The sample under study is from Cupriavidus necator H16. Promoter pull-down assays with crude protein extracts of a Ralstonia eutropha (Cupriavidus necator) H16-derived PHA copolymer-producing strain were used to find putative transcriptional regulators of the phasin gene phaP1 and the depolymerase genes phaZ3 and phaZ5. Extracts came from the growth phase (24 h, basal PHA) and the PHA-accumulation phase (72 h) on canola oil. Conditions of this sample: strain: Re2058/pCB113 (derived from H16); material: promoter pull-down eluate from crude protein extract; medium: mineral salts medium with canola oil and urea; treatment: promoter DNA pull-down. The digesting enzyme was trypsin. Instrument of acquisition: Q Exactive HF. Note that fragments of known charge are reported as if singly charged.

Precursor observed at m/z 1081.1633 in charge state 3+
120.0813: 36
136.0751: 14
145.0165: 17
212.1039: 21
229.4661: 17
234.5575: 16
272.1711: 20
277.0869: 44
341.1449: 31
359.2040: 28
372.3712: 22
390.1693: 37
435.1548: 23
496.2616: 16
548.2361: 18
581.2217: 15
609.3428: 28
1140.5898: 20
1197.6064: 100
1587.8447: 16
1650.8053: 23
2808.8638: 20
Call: SAM(ox)ELLEGFGDFDYPNEIGPGVYDIHSPR
P(correct): 90%
Other contenders: none found
Theoretical neutral mass: 3240.4710 Da | Intensity explained: 79% | Bond coverage: 9 of 28 | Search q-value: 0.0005 | Organism: Cupriavidus necator | Residues the ladder does not order: S1-E4, L6-Y14, P15-I18, P20-D24, P28-R29
Ion assignments:
y11: 1197.6064
internal-M(ox)E: 277.0869
internal-M(ox)EL: 390.1693
F immonium: 120.0813
internal-PNE: 341.1449
y3: 359.2040
y5: 609.3428
b4: 435.1548
y15: 1650.8053
internal-PN: 212.1039
y2: 272.1711
y10: 1140.5898
b5: 548.2361
y4: 496.2616
Y immonium: 136.0751